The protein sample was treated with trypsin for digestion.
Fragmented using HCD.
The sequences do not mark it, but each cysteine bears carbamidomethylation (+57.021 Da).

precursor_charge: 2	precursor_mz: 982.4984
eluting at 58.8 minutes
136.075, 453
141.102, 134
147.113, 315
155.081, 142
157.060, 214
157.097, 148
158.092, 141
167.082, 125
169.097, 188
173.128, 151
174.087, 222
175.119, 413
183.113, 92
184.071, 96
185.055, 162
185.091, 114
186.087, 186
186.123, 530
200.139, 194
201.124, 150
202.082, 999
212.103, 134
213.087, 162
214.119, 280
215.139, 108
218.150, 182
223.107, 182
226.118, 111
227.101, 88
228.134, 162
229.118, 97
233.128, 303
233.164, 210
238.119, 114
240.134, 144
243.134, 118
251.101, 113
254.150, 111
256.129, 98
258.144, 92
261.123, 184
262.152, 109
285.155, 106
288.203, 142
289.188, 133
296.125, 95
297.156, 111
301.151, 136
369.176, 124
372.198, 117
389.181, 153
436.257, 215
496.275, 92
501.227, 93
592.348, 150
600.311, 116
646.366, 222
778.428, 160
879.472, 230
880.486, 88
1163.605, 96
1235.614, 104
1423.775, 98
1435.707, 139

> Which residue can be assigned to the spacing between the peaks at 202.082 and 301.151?
The spacing of 99.069 matches valine (V), whose residue mass is 99.068.

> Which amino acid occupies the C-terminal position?
Lysine, written K.

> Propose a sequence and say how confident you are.
SNVGQTDVNAVTWGVFAAK - 0.99

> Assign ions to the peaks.
202.082 b2, 147.113 y1, 879.472 y8, 174.087 a2, 436.257 y4, 200.139 y2-H2O, 218.150 y2, 185.055 b2-NH3, 778.428 y7, 201.124 y2-NH3, 592.348 y6, 301.151 b3, 289.188 y3, 285.155 int VGQ, 184.071 b2-H2O